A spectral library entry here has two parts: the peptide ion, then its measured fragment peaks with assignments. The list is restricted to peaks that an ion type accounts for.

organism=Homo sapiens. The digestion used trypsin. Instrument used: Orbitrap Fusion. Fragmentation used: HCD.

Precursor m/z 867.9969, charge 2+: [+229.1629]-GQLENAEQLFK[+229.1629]
120.081	7	imm. F
230.170	100	tag ion
287.192	14	b1
376.275	62	y1
387.255	16	a2
415.250	37	b2
500.340	12	a3
523.343	41	y2
528.333	19	b3
629.381	8	a4
636.429	23	y3
657.378	36	b4
743.420	6	a5
764.487	27	y4
771.422	23	b5
842.463	27	b6
858.990	17	prec-H2O++
859.482	65	prec-NH3++
893.525	21	y5
943.500	11	a7
964.561	15	y6
971.498	47	b7
1071.558	9	a8
1078.611	23	y7
1082.532	6	b8-NH3
1099.559	53	b8
1207.651	24	y8
1212.642	26	b9
1320.735	15	y9
1331.708	7	a10
1359.701	28	b10
Estimated probability: 99%

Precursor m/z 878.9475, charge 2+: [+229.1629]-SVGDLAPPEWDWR
112.087	1	imm. R-NH3
158.092	1	y1-NH3
159.092	6	imm. W
175.119	10	y1
230.170	15	tag ion
289.207	4	a1
302.113	1	internal-WD
317.202	14	b1
324.155	3	internal-PPE
344.172	5	y2-NH3
361.198	100	y2
388.275	6	a2
398.260	1	b2-H2O
416.271	9	b2
459.199	2	y3-NH3
473.294	4	b3
476.225	1	y3
510.234	2	internal-PPEW
528.207	2	internal-PEWD
588.319	56	b4
625.262	18	internal-PPEWD
645.278	1	y4-NH3
662.304	9	y4
673.409	3	a5
701.403	28	b5
744.446	5	a6
754.430	3	b6-H2O
772.441	64	b6
791.347	1	y5
811.342	1	internal-PPEWDW
869.942	6	prec-H2O++
871.376	1	y6-NH3
888.399	4	y6
967.438	1	y7-H2O
968.427	9	y7-NH3
985.453	38	y7
1039.467	1	y8-NH3
1056.490	11	y8
1095.588	8	b9
1169.573	31	y9
1281.664	1	b10
1284.602	3	y10
1341.621	11	y11
1378.680	1	b11-H2O
1396.694	21	b11
1440.692	7	y12
Estimated probability: 99%

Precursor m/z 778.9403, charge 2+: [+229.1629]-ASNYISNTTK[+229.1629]
230.170	79	tag ion
273.212	15	a1
301.207	34	b1
360.243	4	a2
365.145	2	internal-SNY
376.275	41	y1
388.239	17	b2
474.287	7	a3
477.323	24	y2
502.282	32	b3
578.371	20	y3
637.350	23	a4
665.346	57	b4
675.388	3	y4-NH3
692.415	18	y4
769.933	41	prec-H2O++
770.429	100	prec-NH3++
837.466	2	a6
847.451	2	b6-H2O
865.462	19	b6
892.531	38	y6
951.511	3	a7
961.492	3	b7-H2O
979.506	15	b7
1052.558	3	a8
1055.594	16	y7
1080.551	15	b8
1152.614	3	y8-NH3
1163.590	2	b9-H2O
1169.638	15	y8
1181.602	11	b9
1238.649	2	y9-H2O
1239.650	3	y9-NH3
1256.669	28	y9
Estimated probability: 99%

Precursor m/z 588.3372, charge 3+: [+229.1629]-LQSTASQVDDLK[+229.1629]
101.071	3	imm. Q
141.066	2	internal-AS-H2O
159.076	3	internal-AS
198.087	4	internal-QS-H2O
215.102	3	internal-VD
216.098	14	internal-QS
230.170	15	tag ion
269.124	2	internal-ASQ-H2O
287.135	2	internal-ASQ
330.129	5	internal-VDD
343.254	7	b1
359.247	2	y1-NH3
376.276	60	y1
471.313	14	b2
489.360	47	y2
540.333	6	b3-H2O
558.345	15	b3
586.376	2	y3-H2O
604.387	43	y3
631.397	3	a4
641.382	21	b4-H2O
659.393	36	b4
701.400	6	y4-H2O
712.420	5	b5-H2O
719.414	100	y4
730.430	48	b5
789.466	3	a6
799.451	17	b6-H2O
817.463	23	b6
818.480	39	y5
917.527	9	a7
927.509	11	b7-H2O
945.520	41	b7
1015.557	2	y7-H2O
1044.590	2	b8
1274.642	5	b10
Estimated probability: 99%